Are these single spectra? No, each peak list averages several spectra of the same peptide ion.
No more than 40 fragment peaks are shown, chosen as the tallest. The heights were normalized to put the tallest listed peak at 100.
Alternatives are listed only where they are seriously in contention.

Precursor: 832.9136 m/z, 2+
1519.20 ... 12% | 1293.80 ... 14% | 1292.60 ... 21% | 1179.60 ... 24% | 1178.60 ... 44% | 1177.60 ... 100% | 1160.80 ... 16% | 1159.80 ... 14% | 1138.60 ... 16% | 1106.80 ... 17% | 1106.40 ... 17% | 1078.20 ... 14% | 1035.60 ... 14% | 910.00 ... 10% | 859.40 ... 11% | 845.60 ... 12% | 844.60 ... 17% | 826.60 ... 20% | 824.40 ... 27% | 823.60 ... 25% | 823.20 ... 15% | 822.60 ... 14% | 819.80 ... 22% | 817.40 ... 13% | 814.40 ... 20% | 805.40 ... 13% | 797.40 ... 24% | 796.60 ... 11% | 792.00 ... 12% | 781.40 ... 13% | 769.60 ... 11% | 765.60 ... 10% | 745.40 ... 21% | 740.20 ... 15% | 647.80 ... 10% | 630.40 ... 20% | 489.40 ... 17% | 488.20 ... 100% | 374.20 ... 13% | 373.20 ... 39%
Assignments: 373.20 y3 +PEK, 488.20 y4 +D, 630.40 y6 +AA, 745.40 y7 +D, 844.60 y8 +V, 1138.60 y10 +YM, 1035.60 b10, 1106.80 b11 +A, 1177.60 b12 +A, 1292.60 b13 +D, 374.20 y3 13C, 489.40 y4 13C, 1178.60 b12 13C
Hits:
- GVSAIVYMVDAADPEK: 99%
PTMs: none
Explained intensity: 51%

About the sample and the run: organism=Danio rerio. For these spectra the fragmentation method was CID. The fragment scans are low resolution (about ±0.5 m/z).